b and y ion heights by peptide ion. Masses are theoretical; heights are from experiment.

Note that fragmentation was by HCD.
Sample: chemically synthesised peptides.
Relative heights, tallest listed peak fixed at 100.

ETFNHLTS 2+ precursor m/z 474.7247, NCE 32
106.050	100	y1
207.098	55	y2
231.098	18	b2
359.680	6	y6 2+
457.241	27	y4
492.209	4	b4
571.283	35	y5
629.268	20	b5
718.352	33	y6
742.352	14	b6

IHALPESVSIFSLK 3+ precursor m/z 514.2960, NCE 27
147.113	3	y1
251.150	6	b2
260.197	3	y2
266.666	4	b5 2+
304.194	2	y5 2+
322.187	13	b3
331.187	3	b6 2+
347.229	7	y3
347.710	3	y6 2+
374.703	8	b7 2+
397.245	3	y7 2+
424.237	1	b8 2+
435.271	38	b4
467.753	4	b9 2+
494.297	31	y4
532.324	3	b5
553.808	3	y10 2+
607.381	19	y5
661.367	16	b6
694.413	100	y6
748.399	27	b7
793.482	11	y7
847.467	5	b8
880.514	14	y8
934.499	2	b9

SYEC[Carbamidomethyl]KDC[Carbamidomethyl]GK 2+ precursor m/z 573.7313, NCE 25
147.113	39	y1
204.134	16	y2
251.103	63	b2
364.165	67	y3
380.145	20	b3
384.162	11	y6 2+
448.684	61	y7 2+
479.192	25	y4
530.215	46	y8 2+
607.287	21	y5
767.317	64	y6
783.298	58	b6
896.360	100	y7
943.328	16	b7
1000.350	10	b8

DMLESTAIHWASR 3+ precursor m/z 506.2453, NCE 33
175.119	11	y1
247.075	66	b2
262.151	8	y2
328.667	42	y5 2+
333.188	24	y3
360.159	10	b3
385.209	14	y6 2+
420.727	15	y7 2+
471.251	23	y8 2+
514.767	63	y9 2+
519.267	63	y4
579.289	44	y10 2+
635.831	34	y11 2+
656.326	100	y5
769.410	36	y6
840.448	26	y7
941.495	12	y8
1028.527	31	y9
1157.570	5	y10

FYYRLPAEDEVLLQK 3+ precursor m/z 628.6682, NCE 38
147.113	80	y1
275.171	71	y2
311.139	36	b2
315.655	15	b4 2+
372.197	5	b5 2+
388.255	91	y3
420.724	3	b6 2+
501.340	76	y4
600.408	30	y5
630.303	100	b4
729.451	21	y6
743.388	58	b5
787.433	26	y13 2+
844.477	23	y7
868.965	3	y14 2+
911.477	45	b7
973.520	5	y8
1040.520	15	b8
1044.557	5	y9
1141.610	5	y10
1155.547	42	b9
1284.589	27	b10
1383.658	5	b11

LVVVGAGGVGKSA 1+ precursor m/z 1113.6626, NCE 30
213.160	41	b2
305.182	14	y3
312.228	70	b3
362.203	33	y4
411.297	15	b4
461.272	19	y5
468.318	14	b5
518.293	37	y6
539.355	21	b6
575.315	83	y7
596.377	8	b7
646.352	33	y8
653.398	91	b8
703.373	100	y9
752.466	38	b9
802.442	61	y10
809.488	13	b10
901.510	50	y11
937.583	10	b11
1024.615	48	b12

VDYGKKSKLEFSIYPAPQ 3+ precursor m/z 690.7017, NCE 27
147.076	6	y1
215.103	2	b2
244.129	100	y2
315.166	2	y3
412.219	5	y4
563.282	1	b5
648.353	1	b11 2+
690.364	16	y12 2+
691.377	13	b6
691.869	3	b12 2+
748.411	15	b13 2+
818.459	2	y14 2+
829.943	48	b14 2+
878.469	7	b15 2+
913.988	96	b16 2+
1495.816	2	b13